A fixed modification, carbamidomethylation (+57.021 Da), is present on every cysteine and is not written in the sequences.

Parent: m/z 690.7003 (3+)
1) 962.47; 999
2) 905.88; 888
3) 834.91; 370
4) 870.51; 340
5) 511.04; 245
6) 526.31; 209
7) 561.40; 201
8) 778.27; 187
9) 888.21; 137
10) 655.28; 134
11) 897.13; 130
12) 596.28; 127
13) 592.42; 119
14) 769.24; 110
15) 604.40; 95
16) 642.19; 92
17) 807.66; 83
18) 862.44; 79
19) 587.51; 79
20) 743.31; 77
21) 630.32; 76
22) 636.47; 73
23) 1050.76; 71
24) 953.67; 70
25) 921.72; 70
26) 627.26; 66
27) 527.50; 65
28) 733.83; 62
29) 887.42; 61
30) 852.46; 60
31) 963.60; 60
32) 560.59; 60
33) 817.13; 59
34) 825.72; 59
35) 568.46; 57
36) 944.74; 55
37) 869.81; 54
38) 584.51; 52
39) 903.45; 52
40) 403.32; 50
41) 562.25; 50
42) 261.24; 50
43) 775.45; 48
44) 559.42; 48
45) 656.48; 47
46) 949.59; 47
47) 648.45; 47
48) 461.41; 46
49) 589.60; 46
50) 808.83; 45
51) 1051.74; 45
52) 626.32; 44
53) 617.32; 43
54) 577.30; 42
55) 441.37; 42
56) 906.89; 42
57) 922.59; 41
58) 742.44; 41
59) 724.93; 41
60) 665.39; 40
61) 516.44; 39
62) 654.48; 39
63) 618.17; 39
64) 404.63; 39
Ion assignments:
mz,ion
261.24,y2 +LE
403.32,y4 +AA
516.44,y5 +I
587.51,y6 +A
775.45,y8 +ST
949.59,y10 +SS
1050.76,y11 +T
526.31,b5
807.66,b8 +PAI
921.72,b9 +N
511.04,b10^2 +V
561.40,b11^2 +T
648.45,b13^2 +SS
778.27,b16^2 +STA
834.91,b17^2 +I
905.88,b19^2 +AA
962.47,b20^2 +L
769.24,b16-H2O^2
527.50,b5 iso1
808.83,b8 iso1
922.59,b9 iso1
1051.74,y11 iso1
Leading candidate: HGFAIPAINVTSSSTAIAALE, very strong, 99%
Modifications: none | Monoisotopic mass: 2069.0793 Da | Precursor error: -0.1 ppm | Share of listed intensity explained: 57% | Cleavages seen: 11 of 20 | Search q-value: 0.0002 | Organism: Schizosaccharomyces pombe | Residues whose order the peaks leave open: H1-I5, P6-I8, S14-T15

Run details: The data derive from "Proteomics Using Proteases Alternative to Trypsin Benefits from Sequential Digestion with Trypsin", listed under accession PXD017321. The sample was sourced from Schizosaccharomyces pombe OY26. Experimental condition: strain: oy26; material: whole cell lysate; extract: in-gel digest with GluC. The digestion used Glu-C. Peptides were fragmented with CID and the spectra were recorded on LTQ Orbitrap Elite. Fragment m/z values are accurate only to about 0.5.